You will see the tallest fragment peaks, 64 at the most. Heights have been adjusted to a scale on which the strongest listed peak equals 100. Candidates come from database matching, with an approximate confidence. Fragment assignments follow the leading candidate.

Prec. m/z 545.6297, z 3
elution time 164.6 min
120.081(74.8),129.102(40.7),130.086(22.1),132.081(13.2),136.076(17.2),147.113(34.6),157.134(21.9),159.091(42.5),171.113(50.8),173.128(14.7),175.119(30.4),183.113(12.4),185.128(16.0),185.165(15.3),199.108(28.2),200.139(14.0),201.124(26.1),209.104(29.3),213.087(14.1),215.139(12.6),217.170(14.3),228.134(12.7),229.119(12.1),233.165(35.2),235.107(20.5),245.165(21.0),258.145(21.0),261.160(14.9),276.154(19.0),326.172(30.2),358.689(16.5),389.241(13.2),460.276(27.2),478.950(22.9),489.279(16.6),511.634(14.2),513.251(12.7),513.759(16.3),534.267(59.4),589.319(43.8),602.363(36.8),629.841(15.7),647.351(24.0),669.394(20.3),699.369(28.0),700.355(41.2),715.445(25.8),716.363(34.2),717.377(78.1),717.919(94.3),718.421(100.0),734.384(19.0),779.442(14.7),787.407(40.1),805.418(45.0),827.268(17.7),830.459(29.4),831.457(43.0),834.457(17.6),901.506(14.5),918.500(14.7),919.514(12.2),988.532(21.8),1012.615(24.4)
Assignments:
- y1-H2O, 129.10
- y1-NH3, 130.09
- y1, 147.11
- b2, 209.10
- y2-H2O, 258.15
- y2, 276.15
- internal PEV, 326.17
- b7-H2O^2, 358.69
- y3, 389.24
- y4, 460.28
- b5, 534.27
- y5, 589.32
- b6, 647.35
- y6-H2O, 699.37
- y6-NH3, 700.36
- y6, 717.38
- b7, 734.38
- b8-H2O, 787.41
- b8, 805.42
- y7, 830.46
- y8, 901.51
- b9, 918.50
- y9, 988.53
What it could be:
#1 AHPEVISALQEAIEK	99%
PTMs: none
Molecular formula: C72H119N19O24
Precursor mass error: -0.2 ppm
Explained intensity: 40%
Bond coverage: 11 of 14
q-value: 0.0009
Measured neutral mass: 1633.867 Da
Order taken from the database: A1-H2, P3-V5

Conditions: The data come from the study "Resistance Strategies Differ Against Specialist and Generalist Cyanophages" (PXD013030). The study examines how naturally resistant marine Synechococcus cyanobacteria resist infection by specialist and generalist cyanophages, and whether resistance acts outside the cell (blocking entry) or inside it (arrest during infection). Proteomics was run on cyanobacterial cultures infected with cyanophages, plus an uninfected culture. The sample: organism: Synechococcus; treatment: cyanophage infection. Enzyme used for proteolysis: trypsin. Spectra were acquired by HCD fragmentation; the instrument was Q Exactive.